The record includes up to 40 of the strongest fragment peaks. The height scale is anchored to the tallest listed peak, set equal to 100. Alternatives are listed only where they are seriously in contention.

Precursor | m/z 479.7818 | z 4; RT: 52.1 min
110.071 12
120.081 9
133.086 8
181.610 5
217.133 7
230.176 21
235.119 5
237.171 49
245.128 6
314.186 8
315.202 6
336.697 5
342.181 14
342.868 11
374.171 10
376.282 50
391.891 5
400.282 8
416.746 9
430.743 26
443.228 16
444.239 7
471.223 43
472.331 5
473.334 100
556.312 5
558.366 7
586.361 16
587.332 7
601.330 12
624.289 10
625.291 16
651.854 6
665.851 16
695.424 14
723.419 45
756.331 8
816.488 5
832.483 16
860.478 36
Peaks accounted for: 110.071 (imm H), 120.081 (imm F), 217.133 (int(PF-CO)), 235.119 (int(HP)), 237.171 (y2(2+)), 245.128 (int(PF)), 376.282 (y1), 400.282 (b2), 430.743 (b5(2+)), 444.239 (b9(3+)), 473.334 (y2), 558.366 (a3), 586.361 (b3), 601.330 (b8(2+)), 665.851 (b9(2+)), 695.424 (a4), 723.419 (b4), 832.483 (a5), 860.478 (b5)
First choice: [TMT6plex]-LGWHHPPFEIPK[TMT6plex]
P(correct): 0.99
Mods: a TMT 6/10/11-plex tag on the N-terminus and a TMT 6/10/11-plex tag on K12
Monoisotopic mass: 1915.0874 Da
Precursor error: +5.6 ppm
Backbone bonds with an ion: 8 of 11
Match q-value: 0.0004
Organism: Escherichia coli
Measured neutral mass: 1915.098 Da

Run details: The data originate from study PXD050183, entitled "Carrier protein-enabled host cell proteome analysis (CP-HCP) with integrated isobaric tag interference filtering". Sample: Escherichia coli. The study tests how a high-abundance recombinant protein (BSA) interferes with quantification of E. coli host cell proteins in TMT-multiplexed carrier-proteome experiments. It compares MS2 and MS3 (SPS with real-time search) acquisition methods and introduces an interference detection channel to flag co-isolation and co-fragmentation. Experimental condition: strain: DH5-alpha; material: cell lysate digest; medium: LB broth. The peptides result from digestion with trypsin. Instrument used: Orbitrap Fusion. Fragmentation used: HCD.